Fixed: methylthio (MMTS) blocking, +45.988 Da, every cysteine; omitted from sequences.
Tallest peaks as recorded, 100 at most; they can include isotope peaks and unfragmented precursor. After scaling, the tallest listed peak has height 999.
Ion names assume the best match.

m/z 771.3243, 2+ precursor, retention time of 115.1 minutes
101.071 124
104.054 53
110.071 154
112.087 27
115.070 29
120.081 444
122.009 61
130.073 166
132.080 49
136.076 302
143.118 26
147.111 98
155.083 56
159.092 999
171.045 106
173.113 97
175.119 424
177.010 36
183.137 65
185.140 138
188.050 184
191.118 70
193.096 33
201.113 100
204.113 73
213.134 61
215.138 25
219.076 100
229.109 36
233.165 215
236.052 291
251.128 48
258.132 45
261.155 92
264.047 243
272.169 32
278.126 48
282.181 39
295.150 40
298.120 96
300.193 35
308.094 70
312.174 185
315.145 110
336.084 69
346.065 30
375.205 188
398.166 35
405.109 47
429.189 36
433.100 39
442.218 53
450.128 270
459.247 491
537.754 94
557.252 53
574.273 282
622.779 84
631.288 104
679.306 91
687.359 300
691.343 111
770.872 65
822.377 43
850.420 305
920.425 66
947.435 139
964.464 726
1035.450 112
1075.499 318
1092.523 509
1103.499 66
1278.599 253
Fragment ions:
- y1+ +R, 175.119
- y3+ +FH, 459.247
- y4+ +D, 574.273
- y5+ +L, 687.359
- y6+ +Y, 850.420
- y7+ +N, 964.464
- y8+ +Q, 1092.523
- y9+ +W, 1278.599
- b2+ +NC, 264.047
- b3+ +W, 450.128
- y2-NH3+, 295.150
- y3-NH3+, 442.218
- y4-NH3+, 557.252
- y7-NH3+, 947.435
- y8-NH3+, 1075.499
- y8-H2O++, 537.754
- y9-NH3++, 631.288
- b3-NH3+, 433.100
- a2+, 236.052
- int. WQ, 315.145
- int. CW, 336.084
- int. WQN, 429.189
- immonium Q, 101.071
- immonium H, 110.071
- immonium R-NH3, 112.087
- immonium F, 120.081
- immonium Y, 136.076
- immonium W, 159.092
Possible peptides:
  NCWQNYLDFHR: 0.99
Modified residues: only the fixed ones
Calculated mass: 1540.6340 Da
Error: +0.0 ppm
Share of listed intensity explained: 67%
Backbone bonds with an ion: 8 of 10
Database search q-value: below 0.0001
Protein: Cytochrome c oxidase subunit 6B1 (LOC121108888, A0A8V0X6I3)
Protein's organism: Gallus gallus
Observed mass: 1540.634 Da
Stretches of unproven order: N1-C2, F9-H10

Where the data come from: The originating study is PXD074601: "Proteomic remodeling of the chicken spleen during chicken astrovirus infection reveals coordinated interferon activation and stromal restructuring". Source species: Gallus gallus. Recorded for this sample: strain: specific-pathogen-free White Leghorn; material: spleen; time: 4 days post-infection. The sample was digested using trypsin. The spectra were recorded on Q Exactive.